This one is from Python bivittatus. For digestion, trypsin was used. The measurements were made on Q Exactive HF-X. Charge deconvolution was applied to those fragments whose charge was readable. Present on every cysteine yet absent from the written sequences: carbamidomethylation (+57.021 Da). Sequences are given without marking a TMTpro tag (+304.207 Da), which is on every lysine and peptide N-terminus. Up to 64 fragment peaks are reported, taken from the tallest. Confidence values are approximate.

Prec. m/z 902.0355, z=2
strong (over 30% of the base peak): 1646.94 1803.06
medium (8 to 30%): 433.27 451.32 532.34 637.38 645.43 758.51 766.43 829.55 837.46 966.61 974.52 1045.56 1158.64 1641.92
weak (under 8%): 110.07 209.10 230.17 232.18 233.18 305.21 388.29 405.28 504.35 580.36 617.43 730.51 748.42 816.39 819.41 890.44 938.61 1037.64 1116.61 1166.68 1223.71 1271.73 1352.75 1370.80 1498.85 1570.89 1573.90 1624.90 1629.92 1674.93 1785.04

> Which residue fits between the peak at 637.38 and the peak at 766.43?
Gap 129.05: glutamate (E), residue mass 129.04.

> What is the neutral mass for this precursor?
The calculation (m/z − 1.00728) × 2 returns 1802.056 Da.

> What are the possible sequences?
QVLIAHAEGEK 99%

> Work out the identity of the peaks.
110.07 [imm. H], 209.10 [int(AH)], 305.21 [cleaved tag], 405.28 [a1], 433.27 [b1], 451.32 [y1], 504.35 [a2], 532.34 [b2], 580.36 [y2], 617.43 [a3], 637.38 [y3], 645.43 [b3], 730.51 [a4], 748.42 [y4-H2O], 758.51 [b4], 766.43 [y4], 829.55 [b5], 837.46 [y5], 938.61 [a6], 966.61 [b6], 974.52 [y6], 1037.64 [b7], 1045.56 [y7], 1158.64 [y8], 1166.68 [b8], 1223.71 [b9], 1271.73 [y9], 1352.75 [b10], 1370.80 [y10], 1803.06 [precursor]

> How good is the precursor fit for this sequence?
That is an error of +1.0 ppm, since the calculated m/z is 902.0346.